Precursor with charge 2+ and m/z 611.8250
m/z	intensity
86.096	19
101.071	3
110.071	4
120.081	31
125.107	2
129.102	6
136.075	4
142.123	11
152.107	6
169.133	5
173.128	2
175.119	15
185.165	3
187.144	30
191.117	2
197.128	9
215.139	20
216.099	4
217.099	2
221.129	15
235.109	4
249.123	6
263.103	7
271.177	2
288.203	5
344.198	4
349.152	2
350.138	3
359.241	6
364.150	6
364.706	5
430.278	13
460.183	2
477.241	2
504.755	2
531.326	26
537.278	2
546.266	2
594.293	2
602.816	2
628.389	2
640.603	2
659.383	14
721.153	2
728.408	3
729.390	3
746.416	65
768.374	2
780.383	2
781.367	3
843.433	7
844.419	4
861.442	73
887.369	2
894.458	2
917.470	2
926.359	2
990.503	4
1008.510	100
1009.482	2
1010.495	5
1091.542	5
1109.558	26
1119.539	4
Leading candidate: LTFDSQTAALR (0.99)
PTMs: none; Theoretical neutral mass: 1221.6354 Da; Explained intensity: 85%; Source protein: G-patch domain-containing protein (TGME49_233080, A0A125YSI1); Organism: Toxoplasma gondii; Precursor neutral mass: 1221.635 Da; Order not fixed by the main ion series: none
Assignments:
ion	m/z
immonium L/I	86.096
immonium Q	101.071
immonium F	120.081
y1	175.119
a2	187.144
b2-H2O	197.128
b2	215.139
int. SQ	216.099
int. TF-CO	221.129
int. FD-CO	235.109
int. TF	249.123
int. FD	263.103
y2-NH3	271.177
y2	288.203
b3-H2O	344.198
y3	359.241
int. TFD	364.150
y7-H2O++	364.706
y4	430.278
y9++	504.755
y5	531.326
prec-H2O++	602.816
y6	659.383
y7-H2O	728.408
y7-NH3	729.390
y7	746.416
y8-H2O	843.433
y8-NH3	844.419
y8	861.442
y9-H2O	990.503
y9	1008.510
y10-H2O	1091.542
y10	1109.558

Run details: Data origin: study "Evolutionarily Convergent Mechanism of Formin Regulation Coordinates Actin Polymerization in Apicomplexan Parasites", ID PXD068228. Material from Toxoplasma gondii ME49 was analysed. Sample details: strain: ME49; extract: in-gel tryptic digest. Digestion: trypsin. MS instrument: Orbitrap Eclipse.